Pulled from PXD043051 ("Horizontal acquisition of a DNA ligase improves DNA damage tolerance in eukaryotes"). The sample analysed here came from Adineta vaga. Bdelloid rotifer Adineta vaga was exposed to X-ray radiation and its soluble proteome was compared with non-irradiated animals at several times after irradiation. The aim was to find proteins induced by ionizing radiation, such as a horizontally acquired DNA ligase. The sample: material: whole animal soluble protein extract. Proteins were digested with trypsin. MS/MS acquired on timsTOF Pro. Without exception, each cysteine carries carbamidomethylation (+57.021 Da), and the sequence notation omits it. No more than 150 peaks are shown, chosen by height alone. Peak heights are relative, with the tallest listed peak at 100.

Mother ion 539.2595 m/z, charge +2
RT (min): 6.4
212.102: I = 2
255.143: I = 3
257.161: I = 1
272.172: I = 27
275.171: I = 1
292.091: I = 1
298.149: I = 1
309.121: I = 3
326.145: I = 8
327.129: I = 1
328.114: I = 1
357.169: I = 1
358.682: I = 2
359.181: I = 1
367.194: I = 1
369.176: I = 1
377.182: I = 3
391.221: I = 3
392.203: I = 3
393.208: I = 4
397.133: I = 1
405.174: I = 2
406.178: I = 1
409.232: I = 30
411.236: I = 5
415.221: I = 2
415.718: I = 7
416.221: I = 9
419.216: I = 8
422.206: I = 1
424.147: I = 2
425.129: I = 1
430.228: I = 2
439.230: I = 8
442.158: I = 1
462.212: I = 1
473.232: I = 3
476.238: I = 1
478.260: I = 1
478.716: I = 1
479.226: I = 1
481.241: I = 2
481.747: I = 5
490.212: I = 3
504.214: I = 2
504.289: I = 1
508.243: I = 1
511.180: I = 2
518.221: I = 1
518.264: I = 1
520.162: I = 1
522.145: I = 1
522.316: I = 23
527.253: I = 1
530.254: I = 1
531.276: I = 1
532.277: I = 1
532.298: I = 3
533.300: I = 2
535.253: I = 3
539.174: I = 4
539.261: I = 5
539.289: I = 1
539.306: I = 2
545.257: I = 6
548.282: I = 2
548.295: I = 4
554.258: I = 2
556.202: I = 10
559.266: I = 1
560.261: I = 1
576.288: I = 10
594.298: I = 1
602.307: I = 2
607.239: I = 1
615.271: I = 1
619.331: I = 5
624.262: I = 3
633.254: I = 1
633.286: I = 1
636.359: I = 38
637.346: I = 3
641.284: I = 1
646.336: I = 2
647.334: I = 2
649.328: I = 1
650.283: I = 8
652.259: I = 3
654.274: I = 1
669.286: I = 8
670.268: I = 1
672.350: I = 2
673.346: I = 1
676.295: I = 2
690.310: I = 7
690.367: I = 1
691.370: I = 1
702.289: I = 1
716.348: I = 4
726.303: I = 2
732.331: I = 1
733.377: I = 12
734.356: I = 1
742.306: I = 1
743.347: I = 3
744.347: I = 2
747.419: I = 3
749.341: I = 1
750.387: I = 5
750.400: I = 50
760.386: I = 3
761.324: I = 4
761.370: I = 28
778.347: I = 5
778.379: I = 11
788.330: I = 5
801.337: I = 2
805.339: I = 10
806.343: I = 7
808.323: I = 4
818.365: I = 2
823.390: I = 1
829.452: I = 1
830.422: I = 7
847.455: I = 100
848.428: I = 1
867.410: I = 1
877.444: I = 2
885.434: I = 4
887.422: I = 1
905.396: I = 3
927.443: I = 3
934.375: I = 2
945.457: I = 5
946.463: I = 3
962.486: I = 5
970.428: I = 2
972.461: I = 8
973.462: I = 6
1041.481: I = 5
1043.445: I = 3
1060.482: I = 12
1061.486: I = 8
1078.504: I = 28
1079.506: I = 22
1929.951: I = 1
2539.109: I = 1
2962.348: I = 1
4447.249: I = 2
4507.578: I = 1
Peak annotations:
y2 +PR 272.172
y3 +H 409.232
y4 +I 522.316
y5 +N 636.359
y6 +N 750.400
y7 +P 847.455
y8 +D 962.486
y8 2+ 481.747
b3 +DDP 328.114
b4 +N 442.158
b5 +N 556.202
b6 +I 669.286
y2-NH3 255.143
y3-H2O 391.221
y3-NH3 392.203
y5-NH3 619.331
y6-NH3 733.377
y6-NH3 2+ 367.194
y7-NH3 830.422
y7-NH3 2+ 415.718
y8-NH3 945.457
y8-NH3 2+ 473.232
b4-H2O 424.147
b4-NH3 425.129
b6-NH3 652.259
b7-H2O 788.330
prec-H2O 2+ 530.254
prec 2+ 539.261
int. PN 212.102
int. PNN 326.145
int. DPN 327.129
int. PNNI 439.230
int. PNNIH 576.288
int. PNNIHP 673.346
y8-NH3 isotope 946.463
Peptide: DDPNNIHPR
Assignment confidence: confident
Other candidates: none close
Formula: C44H68N16O16
Precursor mass error: +4.2 ppm
Matched intensity: 52%
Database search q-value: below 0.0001
Observed mass: 1076.504 Da
Order not shown by the fragments: P8-R9